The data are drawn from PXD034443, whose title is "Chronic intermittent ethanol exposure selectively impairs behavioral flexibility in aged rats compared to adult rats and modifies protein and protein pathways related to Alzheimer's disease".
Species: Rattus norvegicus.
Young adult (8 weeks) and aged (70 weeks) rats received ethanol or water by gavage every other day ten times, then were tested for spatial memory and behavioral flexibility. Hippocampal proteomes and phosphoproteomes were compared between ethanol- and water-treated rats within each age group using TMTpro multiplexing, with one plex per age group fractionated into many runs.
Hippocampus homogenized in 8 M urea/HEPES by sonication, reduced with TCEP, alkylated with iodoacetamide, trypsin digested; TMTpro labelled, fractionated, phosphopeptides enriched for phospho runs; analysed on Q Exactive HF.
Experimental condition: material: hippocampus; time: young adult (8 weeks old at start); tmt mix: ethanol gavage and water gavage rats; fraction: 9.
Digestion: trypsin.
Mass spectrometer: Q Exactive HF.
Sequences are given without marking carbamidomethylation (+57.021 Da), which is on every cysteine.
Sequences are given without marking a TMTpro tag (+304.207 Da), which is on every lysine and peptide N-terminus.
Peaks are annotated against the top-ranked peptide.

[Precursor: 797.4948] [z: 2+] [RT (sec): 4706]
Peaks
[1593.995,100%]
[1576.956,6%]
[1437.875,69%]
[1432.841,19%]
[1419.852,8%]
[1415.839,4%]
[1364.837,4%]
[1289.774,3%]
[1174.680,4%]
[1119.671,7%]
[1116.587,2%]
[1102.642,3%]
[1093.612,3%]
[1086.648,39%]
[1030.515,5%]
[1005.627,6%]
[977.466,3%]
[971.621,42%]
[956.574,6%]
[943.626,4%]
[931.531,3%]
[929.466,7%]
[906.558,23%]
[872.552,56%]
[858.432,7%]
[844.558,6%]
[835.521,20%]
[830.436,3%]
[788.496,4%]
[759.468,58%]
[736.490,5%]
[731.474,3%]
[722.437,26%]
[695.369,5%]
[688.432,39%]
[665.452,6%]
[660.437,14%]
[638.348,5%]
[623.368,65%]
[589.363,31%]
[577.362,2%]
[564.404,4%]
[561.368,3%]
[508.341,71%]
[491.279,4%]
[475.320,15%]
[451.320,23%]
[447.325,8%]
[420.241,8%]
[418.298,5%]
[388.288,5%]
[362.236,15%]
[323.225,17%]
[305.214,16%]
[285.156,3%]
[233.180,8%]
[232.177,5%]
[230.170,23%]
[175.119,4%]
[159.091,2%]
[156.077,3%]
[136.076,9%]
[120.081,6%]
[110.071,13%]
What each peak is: {"y1 +K": 451.320, "y2 +G": 508.341, "y3 +N[Deamidated]": 623.368, "y4 +V": 722.437, "y5 +L": 835.521, "y6 +A": 906.558, "y7 +V": 1005.627, "y8 +N": 1119.671, "b1 +G": 362.236, "b2 +I": 475.320, "b3 +N": 589.363, "b4 +V": 688.432, "b5 +A": 759.468, "b6 +L": 872.552, "b7 +V": 971.621, "b8 +N[Deamidated]": 1086.648, "y8-NH3": 1102.642, "a2": 447.325, "a3": 561.368, "a4": 660.437, "a5": 731.474, "a6": 844.558, "a7": 943.626, "prec-H2O++": 788.496, "NVA internal": 285.156, "cleaved tag": 305.214}
Peptide: GINVALVN[Deamidated]GK
Reliability: 99%
Other possibilities: none
Mods: deamidation on N8
Formula: C59[13C]14H126N14[15N]4O20
Monoisotopic mass: 1592.9747 Da
Backbone bonds with an ion: 9 of 9
Taxon: Rattus norvegicus
Order not fixed by the main ion series: none